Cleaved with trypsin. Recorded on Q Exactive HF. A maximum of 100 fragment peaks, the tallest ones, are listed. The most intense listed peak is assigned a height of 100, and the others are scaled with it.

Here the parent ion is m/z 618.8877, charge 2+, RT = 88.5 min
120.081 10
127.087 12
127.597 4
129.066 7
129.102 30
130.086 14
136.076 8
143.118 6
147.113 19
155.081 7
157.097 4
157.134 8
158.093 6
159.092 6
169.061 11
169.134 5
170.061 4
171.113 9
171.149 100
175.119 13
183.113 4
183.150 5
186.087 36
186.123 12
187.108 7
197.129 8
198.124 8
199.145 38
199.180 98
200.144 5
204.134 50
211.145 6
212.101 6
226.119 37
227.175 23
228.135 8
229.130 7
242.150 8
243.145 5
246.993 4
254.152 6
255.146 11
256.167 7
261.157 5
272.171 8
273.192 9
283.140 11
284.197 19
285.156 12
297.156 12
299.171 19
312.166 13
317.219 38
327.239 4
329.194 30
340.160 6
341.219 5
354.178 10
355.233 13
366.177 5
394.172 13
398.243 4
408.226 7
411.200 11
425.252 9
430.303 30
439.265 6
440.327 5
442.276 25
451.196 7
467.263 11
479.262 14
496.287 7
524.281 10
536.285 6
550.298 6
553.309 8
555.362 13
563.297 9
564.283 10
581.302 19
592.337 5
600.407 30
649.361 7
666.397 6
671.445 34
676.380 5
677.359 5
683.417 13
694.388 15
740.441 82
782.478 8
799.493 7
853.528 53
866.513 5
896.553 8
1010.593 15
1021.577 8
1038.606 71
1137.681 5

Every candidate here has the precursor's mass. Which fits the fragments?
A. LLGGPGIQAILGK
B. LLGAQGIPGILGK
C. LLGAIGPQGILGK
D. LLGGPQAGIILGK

LLGGPQAGIILGK, candidate D.

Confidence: confident
Assigned peaks: 129.10 [y_1-18], 130.09 [y_1-17], 147.11 [y_1], 186.12 [y_2-18], 187.11 [y_2-17], 199.18 [a_2], 204.13 [y_2], 212.10 [internal-GGP], 227.18 [b_2], 228.14 [internal-LGG], 242.15 [internal-AGI], 283.14 [internal-GPQ], 284.20 [b_3], 297.16 [internal-PQA], 317.22 [y_3], 340.16 [internal-GGPQ], 341.22 [b_4], 354.18 [internal-GPQA], 355.23 [internal-AGII], 430.30 [y_4], 467.26 [internal-PQAGI], 600.41 [y_6], 666.40 [a_8], 671.45 [y_7], 676.38 [b_8-18], 677.36 [b_8-17], 694.39 [b_8], 782.48 [y_8-17], 896.55 [y_9], 1010.59 [y_11]
Likely interfering peptide: VVGQLGQILGPR (2+), giving 175.12 [y_1], 199.15 [b_2], 256.17 [b_3], 272.17 [y_2], 329.19 [y_3], 442.28 [y_4], 555.36 [y_5], 683.42 [y_6], 740.44 [y_7], 853.53 [y_8], 1038.61 [y_10]